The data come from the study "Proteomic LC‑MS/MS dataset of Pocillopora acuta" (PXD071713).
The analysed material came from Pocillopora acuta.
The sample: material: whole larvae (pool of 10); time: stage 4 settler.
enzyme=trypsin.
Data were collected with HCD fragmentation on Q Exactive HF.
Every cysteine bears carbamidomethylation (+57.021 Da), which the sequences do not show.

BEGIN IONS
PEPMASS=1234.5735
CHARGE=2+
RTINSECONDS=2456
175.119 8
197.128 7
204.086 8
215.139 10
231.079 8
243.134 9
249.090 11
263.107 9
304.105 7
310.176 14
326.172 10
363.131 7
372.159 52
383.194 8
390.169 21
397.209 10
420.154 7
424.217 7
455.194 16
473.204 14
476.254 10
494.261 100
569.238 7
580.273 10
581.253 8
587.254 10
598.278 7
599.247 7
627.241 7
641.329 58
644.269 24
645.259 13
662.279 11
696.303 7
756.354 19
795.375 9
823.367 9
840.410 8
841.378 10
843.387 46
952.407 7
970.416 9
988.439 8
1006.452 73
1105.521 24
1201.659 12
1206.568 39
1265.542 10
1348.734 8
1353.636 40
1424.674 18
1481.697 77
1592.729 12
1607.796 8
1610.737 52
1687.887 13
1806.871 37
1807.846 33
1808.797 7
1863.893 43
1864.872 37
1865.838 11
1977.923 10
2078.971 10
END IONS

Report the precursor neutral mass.
2467.132 Da, the result of (m/z minus 1.00728) times 2.

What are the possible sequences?
EIM[Oxidation]TNGPVEGAFTVYSDFPSYK (firm, 99%)

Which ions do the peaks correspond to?
197.128,internal PV
215.139,a2
231.079,internal M[Oxidation]T-H2O
243.134,b2
249.090,internal M[Oxidation]T
310.176,y2
326.172,b3-CH4SO
363.131,internal M[Oxidation]TN
372.159,b3-H2O
383.194,internal GPVE
390.169,b3
397.209,y3
420.154,internal M[Oxidation]TNG
473.204,b4-H2O
476.254,y4-H2O
494.261,y4
587.254,b5-H2O
641.329,y5
644.269,b6-H2O
645.259,b6-NH3
662.279,b6
756.354,y6
841.378,b8-NH3
843.387,y7
970.416,b9-NH3
988.439,y8-H2O
1006.452,y8
1105.521,y9
1206.568,y10
1353.636,y11
1424.674,y12
1481.697,y13
1592.729,y14-H2O
1610.737,y14
1806.871,y16
1863.893,y17
1977.923,y18
2078.971,y19

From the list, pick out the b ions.
b2, b3 and b6.